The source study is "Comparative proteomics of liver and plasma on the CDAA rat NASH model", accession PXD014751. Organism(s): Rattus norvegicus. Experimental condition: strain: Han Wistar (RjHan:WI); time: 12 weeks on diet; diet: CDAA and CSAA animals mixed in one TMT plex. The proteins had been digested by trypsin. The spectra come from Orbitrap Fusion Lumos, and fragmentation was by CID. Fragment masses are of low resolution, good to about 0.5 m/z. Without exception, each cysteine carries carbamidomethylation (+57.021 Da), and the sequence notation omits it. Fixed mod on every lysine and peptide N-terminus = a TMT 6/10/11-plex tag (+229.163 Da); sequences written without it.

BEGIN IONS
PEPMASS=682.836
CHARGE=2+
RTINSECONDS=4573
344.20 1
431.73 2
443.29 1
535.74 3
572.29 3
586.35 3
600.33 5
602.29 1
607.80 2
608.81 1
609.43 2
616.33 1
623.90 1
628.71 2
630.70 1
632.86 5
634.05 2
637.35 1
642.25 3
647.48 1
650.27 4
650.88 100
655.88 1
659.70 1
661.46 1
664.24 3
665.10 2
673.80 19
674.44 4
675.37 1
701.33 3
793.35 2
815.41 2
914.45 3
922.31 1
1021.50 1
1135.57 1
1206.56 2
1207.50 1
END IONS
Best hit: NVEENVREM(+15.99)
Match confidence: 0.99
Modified residues: oxidation on M9 | Theoretical neutral mass: 1363.6605 Da | Explained intensity: 20% | Bond coverage: 6 of 8 | Neutral mass: 1363.657 Da | Residues the ladder does not order: N1-E3
Fragment matches:
535.74  b7++
572.29  b3
600.33  b8++
664.24  y5
673.80  prec-H2O++
701.33  b4
815.41  b5
914.45  b6